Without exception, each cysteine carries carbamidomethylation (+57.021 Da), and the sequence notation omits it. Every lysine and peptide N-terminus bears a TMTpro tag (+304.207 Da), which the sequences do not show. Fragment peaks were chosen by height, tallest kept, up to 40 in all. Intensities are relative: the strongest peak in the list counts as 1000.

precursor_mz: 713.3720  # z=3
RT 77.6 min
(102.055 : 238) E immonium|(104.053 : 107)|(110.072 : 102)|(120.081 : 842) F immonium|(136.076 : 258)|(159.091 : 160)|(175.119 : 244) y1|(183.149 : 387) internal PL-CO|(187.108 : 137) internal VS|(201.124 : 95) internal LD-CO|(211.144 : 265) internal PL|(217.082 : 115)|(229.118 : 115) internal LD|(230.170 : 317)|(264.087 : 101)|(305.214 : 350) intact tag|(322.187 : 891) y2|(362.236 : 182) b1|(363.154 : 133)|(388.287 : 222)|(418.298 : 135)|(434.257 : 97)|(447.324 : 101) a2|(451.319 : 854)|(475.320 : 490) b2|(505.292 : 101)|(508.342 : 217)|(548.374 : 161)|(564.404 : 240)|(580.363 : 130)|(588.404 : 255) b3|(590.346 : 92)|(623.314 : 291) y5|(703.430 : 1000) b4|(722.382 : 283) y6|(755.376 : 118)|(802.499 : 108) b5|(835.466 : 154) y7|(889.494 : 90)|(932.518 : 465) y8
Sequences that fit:
#1 GILDVCDEPLVSVDFR	0.90
Mods: only the fixed ones
Molecular formula: C88[13C]7H153N21[15N]2O30S
Theoretical neutral mass: 2137.1050 Da
Mass error: -5.1 ppm
Matched intensity: 65%
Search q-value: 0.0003
Stretches of unproven order: C6-E8, S12-D14

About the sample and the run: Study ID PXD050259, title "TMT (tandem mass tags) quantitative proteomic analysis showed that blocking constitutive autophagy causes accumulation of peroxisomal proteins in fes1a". The sample analysed here came from Arabidopsis thaliana. Experimental condition: material: seedlings; medium: MS solid medium. Digest: trypsin. Instrument = Q Exactive HF; fragmentation = HCD.